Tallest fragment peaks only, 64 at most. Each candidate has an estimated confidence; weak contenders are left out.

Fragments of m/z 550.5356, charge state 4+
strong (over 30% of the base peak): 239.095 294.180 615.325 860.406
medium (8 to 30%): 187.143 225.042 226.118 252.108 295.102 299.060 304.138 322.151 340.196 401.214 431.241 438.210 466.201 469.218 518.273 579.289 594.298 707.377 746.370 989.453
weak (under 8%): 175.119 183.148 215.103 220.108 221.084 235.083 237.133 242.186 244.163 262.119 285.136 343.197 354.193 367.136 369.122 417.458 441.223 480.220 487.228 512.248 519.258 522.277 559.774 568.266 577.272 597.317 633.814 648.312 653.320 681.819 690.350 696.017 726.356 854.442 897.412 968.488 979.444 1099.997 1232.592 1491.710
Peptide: IKVDNHLFNKENMPSHFK isolated at M+1 - 90%
Chemical formula: C99H152N28O27S; Matched intensity: 49%; Bonds covered: 9 of 17; Order not fixed by the main ion series: I1-K2, V3-H6, L7-K10, F17-K18
Annotated peaks: 242.186 is b2 | 294.180 is y2 | 304.138 is internal PSH-H2O | 322.151 is internal PSH | 343.197 is internal KVD | 354.193 is b6++ | 367.136 is internal DNH | 431.241 is y3 | 466.201 is internal VDNH | 469.218 is internal PSHF | 480.220 is internal DNHL | 518.273 is y4 | 519.258 is internal FNKE | 597.317 is y5-H2O | 615.325 is y5 | 690.350 is b6-NH3 | 707.377 is b6 | 746.370 is y6 | 860.406 is y7 | 989.453 is y8

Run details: The sample was prepared from Homo sapiens. Digest: trypsin. MS/MS fragmentation: HCD.